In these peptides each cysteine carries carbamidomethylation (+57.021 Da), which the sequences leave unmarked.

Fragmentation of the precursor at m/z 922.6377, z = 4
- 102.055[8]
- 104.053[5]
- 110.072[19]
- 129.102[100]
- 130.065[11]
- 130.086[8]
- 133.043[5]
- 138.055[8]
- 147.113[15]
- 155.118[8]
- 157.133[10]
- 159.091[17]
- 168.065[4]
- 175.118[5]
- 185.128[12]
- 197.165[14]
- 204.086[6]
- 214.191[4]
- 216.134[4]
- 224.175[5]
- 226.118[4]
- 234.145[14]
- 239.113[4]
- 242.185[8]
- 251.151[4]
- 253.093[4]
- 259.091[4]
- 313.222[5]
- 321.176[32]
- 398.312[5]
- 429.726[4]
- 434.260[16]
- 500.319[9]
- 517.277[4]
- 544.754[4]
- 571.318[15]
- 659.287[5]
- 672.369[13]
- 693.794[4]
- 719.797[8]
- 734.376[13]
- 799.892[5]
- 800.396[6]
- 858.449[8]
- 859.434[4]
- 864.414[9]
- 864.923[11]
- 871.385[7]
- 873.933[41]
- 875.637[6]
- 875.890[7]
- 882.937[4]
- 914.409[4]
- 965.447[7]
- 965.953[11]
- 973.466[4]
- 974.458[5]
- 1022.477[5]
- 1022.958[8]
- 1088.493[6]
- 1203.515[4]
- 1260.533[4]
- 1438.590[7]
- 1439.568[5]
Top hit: KIALESEGRPEEQMESDNCS[Phospho]GGDDDWTHLSSK [98%]
Calculated monoisotopic mass: 3686.5138 Da | Backbone bonds with an ion: 19 of 31 | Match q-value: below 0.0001 | Protein: Sequestosome-1 (SQSTM1, Q13501) | Measured neutral mass: 3686.522 Da
What each peak is:
- 102.055[8] [E immonium]
- 104.053[5] [M immonium]
- 110.072[19] [H immonium]
- 129.102[100] [y1-H2O]
- 130.065[11] [n/a]
- 130.086[8] [y1-NH3]
- 133.043[5] [C(cam) immonium]
- 138.055[8] [n/a]
- 147.113[15] [y1]
- 155.118[8] [n/a]
- 157.133[10] [internal-IA-CO]
- 159.091[17] [W immonium]
- 168.065[4] [n/a]
- 175.118[5] [n/a]
- 185.128[12] [internal-IA]
- 197.165[14] [n/a]
- 204.086[6] [n/a]
- 214.191[4] [a2]
- 216.134[4] [y2-H2O]
- 224.175[5] [b2-H2O]
- 226.118[4] [n/a]
- 234.145[14] [y2]
- 239.113[4] [internal-TH]
- 242.185[8] [b2]
- 251.151[4] [internal-HL]
- 253.093[4] [n/a]
- 259.091[4] [internal-EE]
- 313.222[5] [b3]
- 321.176[32] [y3]
- 398.312[5] [n/a]
- 429.726[4] [y7++]
- 434.260[16] [y4]
- 500.319[9] [n/a]
- 517.277[4] [n/a]
- 544.754[4] [y9++]
- 571.318[15] [y5]
- 659.287[5] [y12++]
- 672.369[13] [y6]
- 693.794[4] [y13-H3PO4++]
- 719.797[8] [n/a]
- 734.376[13] [b13++]
- 799.892[5] [b14++]
- 800.396[6] [b14++ isotope]
- 858.449[8] [y7]
- 859.434[4] [n/a]
- 864.414[9] [b15++]
- 864.923[11] [b15++ isotope]
- 871.385[7] [n/a]
- 873.933[41] [n/a]
- 875.637[6] [n/a]
- 875.890[7] [n/a]
- 882.937[4] [n/a]
- 914.409[4] [n/a]
- 965.447[7] [b17++]
- 965.953[11] [b17++ isotope]
- 973.466[4] [y8]
- 974.458[5] [n/a]
- 1022.477[5] [b18++]
- 1022.958[8] [n/a]
- 1088.493[6] [y9]
- 1203.515[4] [y10]
- 1260.533[4] [y11]
- 1438.590[7] [n/a]
- 1439.568[5] [n/a]

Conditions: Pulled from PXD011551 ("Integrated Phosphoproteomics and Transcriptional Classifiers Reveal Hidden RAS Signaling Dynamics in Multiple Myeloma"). The sample is from Homo sapiens. Experimental condition: health: multiple myeloma; strain: AMO-1; extract: phosphopeptide enrichment (Fe3+-IMAC). The sample was digested using trypsin. Instrument: Q Exactive Plus (fragmentation by HCD).